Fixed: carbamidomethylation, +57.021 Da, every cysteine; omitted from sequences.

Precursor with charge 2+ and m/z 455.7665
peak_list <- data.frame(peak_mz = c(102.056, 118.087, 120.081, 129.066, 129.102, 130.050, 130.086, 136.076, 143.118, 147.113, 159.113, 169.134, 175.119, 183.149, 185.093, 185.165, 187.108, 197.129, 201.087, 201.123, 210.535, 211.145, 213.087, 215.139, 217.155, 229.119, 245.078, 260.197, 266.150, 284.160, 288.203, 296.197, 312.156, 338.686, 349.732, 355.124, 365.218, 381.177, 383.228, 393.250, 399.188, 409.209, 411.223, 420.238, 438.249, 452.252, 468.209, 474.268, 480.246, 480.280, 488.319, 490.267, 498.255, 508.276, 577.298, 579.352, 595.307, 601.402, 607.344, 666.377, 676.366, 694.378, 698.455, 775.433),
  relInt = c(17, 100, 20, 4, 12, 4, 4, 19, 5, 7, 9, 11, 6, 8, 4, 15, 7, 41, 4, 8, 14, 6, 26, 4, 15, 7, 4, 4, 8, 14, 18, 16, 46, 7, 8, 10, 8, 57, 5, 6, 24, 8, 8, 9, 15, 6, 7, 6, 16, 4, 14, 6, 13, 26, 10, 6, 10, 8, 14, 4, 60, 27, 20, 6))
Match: VPVPDVSVV
Confidence in the match: 98%
Mods: none
Chemical formula: C42H71N9O13
Share of listed intensity explained: 49%
Residues the ladder does not order: V1-P2
Peak assignments:
118.087  y1
169.134  a2
197.129  b2
217.155  y2
296.197  b3
312.156  int. VPD
393.250  b4
399.188  int. PDVS
409.209  int. PVPD
411.223  int. VPDV
480.280  a5
490.267  b5-H2O
498.255  int. PDVSV
508.276  b5
579.352  a6
595.307  int. PVPDVS
607.344  b6
676.366  b7-H2O
694.378  b7
775.433  b8-H2O

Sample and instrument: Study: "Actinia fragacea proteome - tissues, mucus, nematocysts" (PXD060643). The sample material stems from Actinia fragacea. Sample conditions: extract: SDT buffer protein extract, trypsin digest. Protease for the digest: trypsin. The measurements used Q Exactive HF as the mass spectrometer and HCD for fragmentation.